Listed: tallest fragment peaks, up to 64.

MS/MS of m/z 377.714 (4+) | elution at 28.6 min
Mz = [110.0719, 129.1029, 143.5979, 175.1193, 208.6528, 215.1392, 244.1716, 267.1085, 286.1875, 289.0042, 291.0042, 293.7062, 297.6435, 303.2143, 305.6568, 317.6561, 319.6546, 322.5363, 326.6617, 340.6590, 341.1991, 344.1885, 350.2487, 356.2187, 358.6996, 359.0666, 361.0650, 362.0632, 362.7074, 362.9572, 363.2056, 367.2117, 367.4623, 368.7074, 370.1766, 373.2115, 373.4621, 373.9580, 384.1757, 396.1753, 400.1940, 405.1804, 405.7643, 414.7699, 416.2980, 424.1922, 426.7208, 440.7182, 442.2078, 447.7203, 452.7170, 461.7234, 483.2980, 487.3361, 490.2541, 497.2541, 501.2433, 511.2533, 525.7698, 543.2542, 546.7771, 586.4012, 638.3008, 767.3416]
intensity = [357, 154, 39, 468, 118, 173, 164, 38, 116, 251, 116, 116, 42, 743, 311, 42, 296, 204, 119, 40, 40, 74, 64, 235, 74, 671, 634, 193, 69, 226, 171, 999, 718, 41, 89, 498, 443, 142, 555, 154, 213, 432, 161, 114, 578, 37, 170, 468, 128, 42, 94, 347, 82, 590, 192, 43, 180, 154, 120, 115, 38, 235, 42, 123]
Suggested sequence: [Acetyl]-NRETHEIVALKR - almost certain
Matched intensity: 47%
Bonds covered: 9 of 11
Protein's organism: Homo sapiens
Neutral mass: 1506.827 Da
Residues whose order the peaks leave open: N1-E3
Peak labels:
  110.0719 Imm-H
  143.5979 y2-NH3^2+
  175.1193 y1
  208.6528 y3^2+
  244.1716 y4^2+
  267.1085 internal HE
  286.1875 y2-NH3
  293.7062 y5^2+
  303.2143 y2
  322.5363 y8^3+
  340.6590 b5^2+
  350.2487 y6^2+
  356.2187 y9^3+
  373.2115 parent-H2O^4+
  373.4621 parent-NH3^4+
  396.1753 b6-H2O^2+
  405.1804 b6^2+
  405.7643 y7-H2O^2+
  414.7699 y7^2+
  416.2980 y3
  424.1922 b3-H2O
  442.2078 b3
  452.7170 b7-H2O^2+
  461.7234 b7^2+
  483.2980 y8^2+
  487.3361 y4
  511.2533 b8^2+
  543.2542 b4
  546.7771 b9^2+
  586.4012 y5

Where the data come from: Taxon: Homo sapiens. Cleavage enzyme: trypsin. Fragmentation type: HCD.